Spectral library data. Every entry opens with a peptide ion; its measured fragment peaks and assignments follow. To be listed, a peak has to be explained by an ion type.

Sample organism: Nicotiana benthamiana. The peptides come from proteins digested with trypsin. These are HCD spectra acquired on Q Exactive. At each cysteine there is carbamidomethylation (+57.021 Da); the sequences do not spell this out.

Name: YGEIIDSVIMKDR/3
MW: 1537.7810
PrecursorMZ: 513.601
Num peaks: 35
159.08 9 internal GE-CO
175.12 37 y_1
187.07 22 internal GE
193.10 19 a_2
199.18 20 internal II-CO
201.12 10 internal ID-CO
215.14 23 internal EI-CO
221.09 43 b_2
227.17 7 internal II
229.12 11 internal ID
243.13 11 internal EI
290.14 8 y_2
298.14 7 internal IDS-H2O
300.15 29 internal GEI
316.15 7 internal IDS
331.69 7 y_5(2+)
342.20 5 internal IID
350.13 29 b_3
415.22 5 internal IDSV
418.24 14 y_3
424.74 15 y_7(2+)
463.22 5 b_4
482.25 23 y_8(2+)
538.79 36 y_9(2+)
549.28 54 y_4
586.33 9 y_10-H2O(2+)
595.33 19 y_10(2+)
659.85 6 y_11(2+)
660.36 7 y_11(2+) 13C
662.36 67 y_5
688.37 22 y_12(2+)
761.44 19 y_6
848.46 46 y_7
963.49 100 y_8
1076.57 47 y_9
Confidence in the match: 0.99

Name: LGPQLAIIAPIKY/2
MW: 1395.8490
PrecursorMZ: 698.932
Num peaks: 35
169.10 8 internal AP
171.11 10 b_2
183.15 17 internal PI-CO
198.12 10 internal PQ-CO
211.14 19 internal PI
226.12 68 internal PQ
242.15 7 internal QL
242.19 8 internal IK
282.18 11 internal IAP
283.14 28 internal GPQ
298.21 11 internal LAI
310.18 78 y_2
339.20 25 internal PQL
339.24 52 internal PIK
368.23 15 a_4
396.22 34 b_4
481.31 16 a_5
509.31 14 b_5
520.31 100 y_4
523.32 18 internal PQLAI
552.35 10 a_6
563.32 10 b_6-NH3
580.34 36 b_6
591.35 54 y_5
613.88 31 y_11(2+)
636.41 13 internal PQLAII
693.43 29 b_7
704.43 30 y_6
806.51 8 b_8
817.52 40 y_7
877.55 8 b_9
888.55 94 y_8
1001.64 58 y_9
1129.70 18 y_10
1283.78 12 y_12
Confidence in the match: 0.99

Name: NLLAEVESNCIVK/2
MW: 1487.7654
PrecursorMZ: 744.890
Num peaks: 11
157.13 21 internal LA-CO
185.13 19 internal LA
200.14 96 a_2
228.13 61 b_2
341.22 51 b_3
720.37 38 y_6
849.42 39 y_7
948.49 49 y_8
1077.52 54 y_9
1148.56 100 y_10
1261.65 59 y_11
Confidence in the match: 0.99